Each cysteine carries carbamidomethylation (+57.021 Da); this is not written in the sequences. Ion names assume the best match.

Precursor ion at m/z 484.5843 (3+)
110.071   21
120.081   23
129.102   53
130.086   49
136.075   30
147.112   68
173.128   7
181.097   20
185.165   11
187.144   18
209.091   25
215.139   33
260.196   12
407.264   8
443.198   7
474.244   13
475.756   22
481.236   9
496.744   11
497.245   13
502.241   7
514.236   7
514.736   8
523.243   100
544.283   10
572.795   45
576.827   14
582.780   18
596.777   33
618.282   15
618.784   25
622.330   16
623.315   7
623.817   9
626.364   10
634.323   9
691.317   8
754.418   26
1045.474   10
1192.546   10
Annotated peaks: y1 = 147.112, y2 = 260.196, y3 = 407.264, y8^2 = 475.756, y9^2 = 544.283, y10^2 = 572.795, y11^2 = 622.330, b2 = 209.091, b5 = 502.241, b10 = 1045.474, b10^2 = 523.243, b11 = 1192.546, b11^2 = 596.777, y1-18 = 129.102, y1-17 = 130.086, b10-18^2 = 514.236, a2 = 181.097, a5 = 474.244, H immonium = 110.071, F immonium = 120.081, b10-18^2+i = 514.736
Peptide: (pyro)-QPVGHSRQGDFIK
Confidence: high
Modified residues: cyclisation to pyroglutamate on the N-terminus
Formula: C64H98N20O19
Monoisotopic mass: 1450.7317 Da
Mass error: -0.4 ppm
Bond coverage: 7 of 12
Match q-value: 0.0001
Protein match: ATP synthase mitochondrial F1 complex assembly factor 1 (ATPAF1, Q5TC12)
Position in protein: 108-120
Organism: Homo sapiens
Residues the ladder does not order: Q1-P2, S6-D10

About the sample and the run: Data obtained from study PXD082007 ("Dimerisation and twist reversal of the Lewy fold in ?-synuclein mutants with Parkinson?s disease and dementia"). Biological source: Homo sapiens. Recorded for this sample: material: brain; extract: sarkosyl-insoluble fraction; method: label-free LC-MS/MS, Q Exactive Plus. Proteins were digested with trypsin. Fragmentation = HCD.